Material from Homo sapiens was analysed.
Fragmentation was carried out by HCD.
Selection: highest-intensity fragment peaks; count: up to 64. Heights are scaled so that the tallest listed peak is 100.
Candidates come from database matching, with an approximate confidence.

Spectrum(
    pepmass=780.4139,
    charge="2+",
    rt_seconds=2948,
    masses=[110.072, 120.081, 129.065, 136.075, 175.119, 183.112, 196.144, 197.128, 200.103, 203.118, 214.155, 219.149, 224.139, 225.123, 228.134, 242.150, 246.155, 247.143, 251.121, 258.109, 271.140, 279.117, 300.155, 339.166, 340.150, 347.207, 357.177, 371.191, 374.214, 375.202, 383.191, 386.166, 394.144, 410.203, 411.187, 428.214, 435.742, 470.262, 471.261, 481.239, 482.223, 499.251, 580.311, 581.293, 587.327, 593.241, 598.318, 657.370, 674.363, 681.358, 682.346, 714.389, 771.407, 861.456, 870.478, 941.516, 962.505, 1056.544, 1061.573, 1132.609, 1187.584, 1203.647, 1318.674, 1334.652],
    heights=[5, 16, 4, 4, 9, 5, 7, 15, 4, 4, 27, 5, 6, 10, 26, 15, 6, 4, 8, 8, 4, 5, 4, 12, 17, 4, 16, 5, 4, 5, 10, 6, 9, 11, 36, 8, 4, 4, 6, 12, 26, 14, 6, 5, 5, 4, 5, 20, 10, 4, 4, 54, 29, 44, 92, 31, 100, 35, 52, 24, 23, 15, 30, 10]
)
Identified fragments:
* 175.119 = y1
* 246.155 = y2
* 657.370 = y6
* 714.389 = y7
* 861.456 = y8
* 962.505 = y9
* 1061.573 = y10
* 1132.609 = y11
* 1203.647 = y12
* 1318.674 = y13
* 242.150 = b2
* 357.177 = b3
* 428.214 = b4
* 499.251 = b5
* 598.318 = b6
* 224.139 = b2-H2O
* 225.123 = b2-NH3
* 339.166 = b3-H2O
* 340.150 = b3-NH3
* 410.203 = b4-H2O
* 411.187 = b4-NH3
* 481.239 = b5-H2O
* 482.223 = b5-NH3
* 580.311 = b6-H2O
* 581.293 = b6-NH3
* 681.358 = b7-H2O
* 682.346 = b7-NH3
* 214.155 = a2
* 771.407 = precursor-H2O^2+
* 258.109 = DAA internal
* 300.155 = LDA internal
* 371.191 = LDAA internal
* 120.081 = immonium F
Top candidate: QLDAAVTFGPSQVAR (near certain, 99%)
Mods: none | Elemental formula: C68H110N20O22 | Error: +1.9 ppm | Intensity explained: 64% | Bonds covered: 10 of 14 | Protein match: Arylsulfatase A (ARSA, P15289) | Residues: 465-479 | Measured neutral mass: 1558.813 Da | Stretches of unproven order: Q1-L2, P10-V13
Probably mixed in: GAVFMDAPVSGGVGAAR, 2+, precursor 781.39. Ions: b2 129.065, b3 228.134, y4 374.214, b4 375.202, y7 587.327, y10 870.478, y11 941.516, y12 1056.544, y13 1187.584, y14 1334.652